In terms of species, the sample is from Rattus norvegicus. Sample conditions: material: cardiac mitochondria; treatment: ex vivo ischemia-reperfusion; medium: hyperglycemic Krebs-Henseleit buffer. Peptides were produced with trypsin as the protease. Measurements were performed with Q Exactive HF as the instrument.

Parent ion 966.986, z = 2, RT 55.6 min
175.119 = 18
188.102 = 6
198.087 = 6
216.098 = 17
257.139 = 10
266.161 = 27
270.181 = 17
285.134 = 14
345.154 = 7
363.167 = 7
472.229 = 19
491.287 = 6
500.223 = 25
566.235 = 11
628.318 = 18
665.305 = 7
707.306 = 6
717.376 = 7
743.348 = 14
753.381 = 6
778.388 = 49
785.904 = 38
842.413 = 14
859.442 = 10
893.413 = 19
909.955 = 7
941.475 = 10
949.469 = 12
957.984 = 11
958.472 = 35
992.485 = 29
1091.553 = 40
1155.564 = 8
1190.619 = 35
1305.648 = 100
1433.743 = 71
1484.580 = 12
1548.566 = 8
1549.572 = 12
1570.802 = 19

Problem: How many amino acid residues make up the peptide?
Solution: Peptide length = 15 residues.

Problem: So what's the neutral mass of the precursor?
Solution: With 1.00728 as the proton mass, (m/z − 1.00728) × 2 = 1931.957 Da.

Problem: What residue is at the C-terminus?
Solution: It is arginine (R).

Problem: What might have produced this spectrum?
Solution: NTFHKDVVVDLVC[+125.0477]YR (confidence 0.99)

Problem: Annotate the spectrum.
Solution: {"175.119": "y1", "188.102": "a2", "198.087": "b2-H2O", "216.098": "b2", "257.139": "int FH-CO", "266.161": "int HK", "285.134": "int FH", "345.154": "b3-H2O", "363.167": "b3", "472.229": "a4", "500.223": "b4", "566.235": "y3", "628.318": "b5", "665.305": "y4", "717.376": "y11 2+", "743.348": "b6", "778.388": "y5", "785.904": "y12 2+", "842.413": "b7", "859.442": "y13 2+", "893.413": "y6", "909.955": "y14 2+", "941.475": "b8", "957.984": "precursor-H2O 2+", "958.472": "precursor-NH3 2+", "992.485": "y7", "1091.553": "y8", "1155.564": "b10", "1190.619": "y9", "1305.648": "y10", "1433.743": "y11", "1570.802": "y12"}

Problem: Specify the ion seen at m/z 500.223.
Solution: The ion b4 gives the peak at m/z 500.223; it corresponds to the first 4 residues (NTFH), charge 1+.

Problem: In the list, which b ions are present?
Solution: b2, b3, b4, b5, b6, b7, b8 and b10.